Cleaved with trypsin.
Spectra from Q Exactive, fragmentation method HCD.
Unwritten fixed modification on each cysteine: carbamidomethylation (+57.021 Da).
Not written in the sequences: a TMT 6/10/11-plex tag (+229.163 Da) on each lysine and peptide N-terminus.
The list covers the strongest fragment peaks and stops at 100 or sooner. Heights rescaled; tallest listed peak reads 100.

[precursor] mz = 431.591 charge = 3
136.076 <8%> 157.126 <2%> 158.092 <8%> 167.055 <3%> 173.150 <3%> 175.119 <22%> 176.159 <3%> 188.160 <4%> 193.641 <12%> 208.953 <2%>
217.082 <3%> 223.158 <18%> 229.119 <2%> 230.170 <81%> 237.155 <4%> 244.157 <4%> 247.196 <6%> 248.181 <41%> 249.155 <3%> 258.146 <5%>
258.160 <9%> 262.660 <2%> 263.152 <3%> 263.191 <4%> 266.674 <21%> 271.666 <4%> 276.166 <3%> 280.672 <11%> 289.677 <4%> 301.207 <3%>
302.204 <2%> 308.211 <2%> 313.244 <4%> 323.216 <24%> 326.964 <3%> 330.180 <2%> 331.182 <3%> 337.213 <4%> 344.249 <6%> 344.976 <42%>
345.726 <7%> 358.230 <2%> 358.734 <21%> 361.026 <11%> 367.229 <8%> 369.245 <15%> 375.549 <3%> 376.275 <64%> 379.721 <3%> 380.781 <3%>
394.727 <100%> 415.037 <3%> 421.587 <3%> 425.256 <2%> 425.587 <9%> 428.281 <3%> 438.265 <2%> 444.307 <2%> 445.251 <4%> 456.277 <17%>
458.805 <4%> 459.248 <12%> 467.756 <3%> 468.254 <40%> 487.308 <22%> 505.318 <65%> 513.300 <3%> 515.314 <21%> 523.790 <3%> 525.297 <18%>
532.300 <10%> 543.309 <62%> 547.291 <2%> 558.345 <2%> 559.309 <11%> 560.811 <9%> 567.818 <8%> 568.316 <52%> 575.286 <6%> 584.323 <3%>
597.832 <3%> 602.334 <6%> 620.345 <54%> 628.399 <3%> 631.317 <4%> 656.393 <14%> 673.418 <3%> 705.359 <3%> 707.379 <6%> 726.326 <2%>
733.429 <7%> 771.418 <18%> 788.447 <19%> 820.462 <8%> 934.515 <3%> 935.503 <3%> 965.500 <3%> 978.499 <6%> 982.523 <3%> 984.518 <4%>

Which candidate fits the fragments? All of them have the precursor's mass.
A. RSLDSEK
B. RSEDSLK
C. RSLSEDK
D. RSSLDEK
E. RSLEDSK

(D)
Matches among the b and y ions: 9 for A, 6 for B, 9 for C, 13 for D and 7 for E.

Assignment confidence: 99%
Fragment matches: b1 2+ = 193.641 | internal LD = 229.119 | whole tag = 230.170 | b2 2+ = 237.155 | y2-H2O 2+ = 244.157 | b3-H2O 2+ = 271.666 | b3 2+ = 280.672 | b4 2+ = 337.213 | y1 = 376.275 | b5 2+ = 394.727 | precursor-H2O 3+ = 425.587 | b2-NH3 = 456.277 | b6 2+ = 459.248 | y2-H2O = 487.308 | y2 = 505.318 | b3-NH3 = 543.309 | y3-H2O = 602.334 | y3 = 620.345 | b4-NH3 = 656.393 | b4 = 673.418 | y4 = 733.429 | b5-NH3 = 771.418 | b5 = 788.447 | y5 = 820.462